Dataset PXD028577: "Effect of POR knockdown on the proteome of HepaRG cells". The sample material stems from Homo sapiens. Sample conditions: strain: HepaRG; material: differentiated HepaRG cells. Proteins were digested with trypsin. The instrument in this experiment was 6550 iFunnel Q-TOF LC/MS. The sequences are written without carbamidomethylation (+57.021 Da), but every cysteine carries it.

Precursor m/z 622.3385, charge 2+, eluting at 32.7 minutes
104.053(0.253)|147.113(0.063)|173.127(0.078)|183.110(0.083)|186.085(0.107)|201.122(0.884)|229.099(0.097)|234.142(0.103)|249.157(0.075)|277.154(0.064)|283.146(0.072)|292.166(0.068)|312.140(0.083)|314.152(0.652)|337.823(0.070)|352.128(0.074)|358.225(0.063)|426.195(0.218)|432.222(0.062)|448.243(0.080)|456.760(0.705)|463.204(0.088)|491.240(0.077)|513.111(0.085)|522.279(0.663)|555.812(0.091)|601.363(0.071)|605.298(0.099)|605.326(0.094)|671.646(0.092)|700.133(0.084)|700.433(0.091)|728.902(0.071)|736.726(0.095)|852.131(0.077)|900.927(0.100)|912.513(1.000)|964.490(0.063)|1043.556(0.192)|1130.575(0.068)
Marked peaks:
- y1, 147.113
- y5, 601.363
- y6, 700.433
- y8, 912.513
- y8^2, 456.760
- y9, 1043.556
- y9^2, 522.279
- y10, 1130.575
- b2, 201.122
- y8-NH3^2, 448.243
- b2-H2O, 183.110
- b3-H2O, 314.152
- a2, 173.127
- int. MP, 229.099
- int. PDVN, 426.195
- Imm-M, 104.053
Suggested sequence: ISMPDVNLNLK
Match confidence: 99%
Other possibilities: -
Mods: none
Elemental formula: C54H94N14O17S
Error: -1.4 ppm
Backbone bonds with an ion: 6 of 10
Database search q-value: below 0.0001
From protein: Neuroblast differentiation-associated protein AHNAK (AHNAK, Q09666)
Protein positions: 2184-2194
Precursor neutral mass: 1242.662 Da